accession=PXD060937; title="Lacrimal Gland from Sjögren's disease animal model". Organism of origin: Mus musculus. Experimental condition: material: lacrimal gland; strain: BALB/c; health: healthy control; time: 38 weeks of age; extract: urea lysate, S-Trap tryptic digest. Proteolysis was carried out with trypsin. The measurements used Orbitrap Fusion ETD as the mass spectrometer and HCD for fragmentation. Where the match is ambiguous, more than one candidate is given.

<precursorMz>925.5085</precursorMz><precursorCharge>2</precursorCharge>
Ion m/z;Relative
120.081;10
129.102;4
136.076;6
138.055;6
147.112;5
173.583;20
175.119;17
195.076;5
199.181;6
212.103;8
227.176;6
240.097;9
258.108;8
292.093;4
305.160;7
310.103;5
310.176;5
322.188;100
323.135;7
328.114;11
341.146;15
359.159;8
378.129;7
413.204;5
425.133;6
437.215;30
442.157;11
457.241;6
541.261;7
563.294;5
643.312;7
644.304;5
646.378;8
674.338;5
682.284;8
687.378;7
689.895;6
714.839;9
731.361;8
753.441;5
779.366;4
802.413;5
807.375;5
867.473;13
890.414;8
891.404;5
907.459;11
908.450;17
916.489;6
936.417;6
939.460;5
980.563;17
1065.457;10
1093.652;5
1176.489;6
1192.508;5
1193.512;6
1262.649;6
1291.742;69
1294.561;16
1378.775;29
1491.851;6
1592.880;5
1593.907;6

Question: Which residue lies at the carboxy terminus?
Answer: Arginine, R.

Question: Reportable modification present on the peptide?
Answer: None to report.

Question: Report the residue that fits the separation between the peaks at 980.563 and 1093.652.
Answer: Gap of 113.089 observed, consistent with residue mass 113.084 for leucine or isoleucine (L/I).

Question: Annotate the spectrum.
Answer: [(175.119, "y1"), (240.097, "b2-H2O"), (258.108, "b2"), (341.146, "b3-H2O"), (359.159, "b3"), (541.261, "b5-H2O"), (646.378, "y12++"), (689.895, "y13++"), (753.441, "y7"), (867.473, "y8"), (916.489, "precursor-H2O++"), (980.563, "y9"), (1093.652, "y10"), (1291.742, "y12"), (1378.775, "y13"), (1491.851, "y14"), (1592.880, "y15")]

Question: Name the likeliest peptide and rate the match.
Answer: EQTLSPTIINGLHSIAR 99%
Another precursor seems to contribute: NPDDITQEEYGEFYK, 2+, precursor 924.40. Ions: y1 147.112, b2 212.103, y2 310.176, b4 442.157, y3 457.241, y5 643.312, y9 1192.508